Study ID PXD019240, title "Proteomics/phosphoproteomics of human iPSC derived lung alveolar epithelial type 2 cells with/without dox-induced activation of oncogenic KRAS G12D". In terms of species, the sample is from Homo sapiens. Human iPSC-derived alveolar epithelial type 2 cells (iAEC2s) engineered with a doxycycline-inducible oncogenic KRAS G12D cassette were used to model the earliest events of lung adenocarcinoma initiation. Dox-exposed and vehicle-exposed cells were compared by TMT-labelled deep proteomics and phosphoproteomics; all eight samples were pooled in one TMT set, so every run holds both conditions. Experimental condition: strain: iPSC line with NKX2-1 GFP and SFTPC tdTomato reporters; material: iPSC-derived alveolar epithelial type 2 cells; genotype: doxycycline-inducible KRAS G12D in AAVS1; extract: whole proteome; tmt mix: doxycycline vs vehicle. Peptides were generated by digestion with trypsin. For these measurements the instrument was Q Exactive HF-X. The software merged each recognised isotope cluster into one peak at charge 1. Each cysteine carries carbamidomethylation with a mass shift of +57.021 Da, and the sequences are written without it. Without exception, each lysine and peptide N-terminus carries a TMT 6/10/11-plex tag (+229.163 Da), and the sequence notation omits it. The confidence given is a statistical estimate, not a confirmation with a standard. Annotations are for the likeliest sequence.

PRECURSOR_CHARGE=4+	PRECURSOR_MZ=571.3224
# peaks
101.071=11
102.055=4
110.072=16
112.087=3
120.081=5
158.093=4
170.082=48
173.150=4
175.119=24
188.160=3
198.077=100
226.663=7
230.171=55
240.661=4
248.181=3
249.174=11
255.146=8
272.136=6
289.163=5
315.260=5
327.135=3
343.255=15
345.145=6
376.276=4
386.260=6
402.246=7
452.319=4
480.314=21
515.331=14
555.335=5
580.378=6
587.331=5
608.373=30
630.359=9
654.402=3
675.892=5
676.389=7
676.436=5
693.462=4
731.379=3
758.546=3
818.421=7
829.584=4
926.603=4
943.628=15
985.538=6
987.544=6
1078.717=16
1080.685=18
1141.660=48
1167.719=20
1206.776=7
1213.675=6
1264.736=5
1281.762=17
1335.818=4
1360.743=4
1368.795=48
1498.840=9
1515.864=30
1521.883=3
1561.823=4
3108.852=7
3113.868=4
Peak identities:
175.119	y1
289.163	y2
402.246	y3
515.331	y4
630.359	y5
818.421	y7
1561.823	y11
343.255	b1
480.314	b2
240.661	b2++
608.373	b3
1078.717	b5
1206.776	b6
1335.818	b7
1521.883	b9
158.093	y1-NH3
272.136	y2-NH3
315.260	a1
452.319	a2
580.378	a3
101.071	immonium Q
102.055	immonium E
110.072	immonium H
112.087	immonium R-NH3
230.171	cleaved tag
First choice: LHQIKQEEGMDLINR
Reliability: 99%
Formula: C93[13C]8H170N26[15N]2O29S; Theoretical neutral mass: 2281.2618 Da; Cleavages seen: 14 of 14; Source protein: PPP2R1A-PPP2R2A-interacting phosphatase regulator 1 (PABIR1, Q96E09); Location: 85-99; Species: Homo sapiens